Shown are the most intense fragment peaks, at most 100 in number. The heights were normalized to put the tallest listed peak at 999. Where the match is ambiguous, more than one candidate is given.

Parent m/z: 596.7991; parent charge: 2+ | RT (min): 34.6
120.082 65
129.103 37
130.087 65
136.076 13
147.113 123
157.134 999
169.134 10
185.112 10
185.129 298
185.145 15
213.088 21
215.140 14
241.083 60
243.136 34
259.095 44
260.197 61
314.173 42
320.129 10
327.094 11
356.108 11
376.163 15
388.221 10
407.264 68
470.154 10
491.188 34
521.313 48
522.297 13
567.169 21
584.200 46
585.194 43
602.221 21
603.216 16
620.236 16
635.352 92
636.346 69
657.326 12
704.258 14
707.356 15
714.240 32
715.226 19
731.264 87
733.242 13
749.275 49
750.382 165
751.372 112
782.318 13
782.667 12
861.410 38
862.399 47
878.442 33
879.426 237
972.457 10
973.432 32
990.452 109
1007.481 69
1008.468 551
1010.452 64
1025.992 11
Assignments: 147.113 y1, 260.197 y2, 407.264 y3, 521.313 y4, 635.352 y5, 750.382 y6, 879.426 y7, 1008.468 y8, 185.129 b2, 314.173 b3, 129.103 y1-H2O, 130.087 y1-NH3, 861.410 y7-H2O, 862.399 y7-NH3, 990.452 y8-H2O, 157.134 a2, 215.140 int(IE-CO), 241.083 int(EE-H2O), 243.136 int(IE), 259.095 int(EE), 376.163 int(NNF), 491.188 int(N[Deamidated]NNF), 120.082 Imm-F
Rank 1: AIEEN[Deamidated]NNFIK [uncertain]; alternatively AIEENN[Deamidated]NFIK [outside chance]; alternatively AIEENNN[Deamidated]FIK [outside chance]
Measured neutral mass: 1191.584 Da

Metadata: The biological source of the sample is Homo sapiens. Enzyme used for proteolysis: trypsin. Frag. method: HCD.